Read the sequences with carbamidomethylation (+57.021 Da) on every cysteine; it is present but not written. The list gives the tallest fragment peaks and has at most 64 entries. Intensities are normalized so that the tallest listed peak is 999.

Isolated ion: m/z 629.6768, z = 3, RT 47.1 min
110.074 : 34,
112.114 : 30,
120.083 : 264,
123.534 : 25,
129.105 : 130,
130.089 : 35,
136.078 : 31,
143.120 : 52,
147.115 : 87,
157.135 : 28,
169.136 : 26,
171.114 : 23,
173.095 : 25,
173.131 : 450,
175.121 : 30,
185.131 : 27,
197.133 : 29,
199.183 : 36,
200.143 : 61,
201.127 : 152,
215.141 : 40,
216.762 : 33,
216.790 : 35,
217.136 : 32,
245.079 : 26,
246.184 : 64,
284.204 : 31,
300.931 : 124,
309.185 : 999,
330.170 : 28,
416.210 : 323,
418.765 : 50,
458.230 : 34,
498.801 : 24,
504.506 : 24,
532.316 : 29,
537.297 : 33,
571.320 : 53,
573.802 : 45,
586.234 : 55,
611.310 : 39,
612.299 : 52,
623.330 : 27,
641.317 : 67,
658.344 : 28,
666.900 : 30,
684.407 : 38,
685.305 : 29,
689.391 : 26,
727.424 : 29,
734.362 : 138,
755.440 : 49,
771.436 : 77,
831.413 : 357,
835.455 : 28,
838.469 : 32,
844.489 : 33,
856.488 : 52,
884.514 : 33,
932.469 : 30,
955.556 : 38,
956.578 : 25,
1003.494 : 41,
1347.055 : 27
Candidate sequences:
1) SIN[+0.9840]DKVLIATPGGNMEVK (90%)
Chemical formula: C81H139N21O28S | Precursor error: +14.1 ppm | Matched intensity: 43% | Backbone bonds with an ion: 9 of 17 | Protein: Transcription elongation factor GreA (greA, A0AAW9KAW1) | Position in protein: 134-151 | Protein's organism: Carnobacterium maltaromaticum | Precursor neutral mass: 1886.009 Da
Annotated peaks: 147.115 (y1), 246.184 (y2), 734.362 (y7), 831.413 (y8), 416.210 (y8^2+), 932.469 (y9), 1003.494 (y10), 201.127 (b2), 658.344 (b6), 771.436 (b7), 884.514 (b8), 955.556 (b9), 129.105 (y1-H2O), 130.089 (y1-NH3), 330.170 (y6-H2O^2+), 458.230 (y9-NH3^2+), 641.317 (b6-NH3), 173.131 (a2), 586.234 (int(PGGNME))

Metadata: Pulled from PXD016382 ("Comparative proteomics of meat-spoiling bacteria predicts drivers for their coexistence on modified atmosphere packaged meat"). Sample details: material: bacterial cells; medium: meat simulation medium; time: exponential growth phase. Digestion of the proteins employed trypsin. The measurements used Q Exactive HF-X as the mass spectrometer and HCD for fragmentation.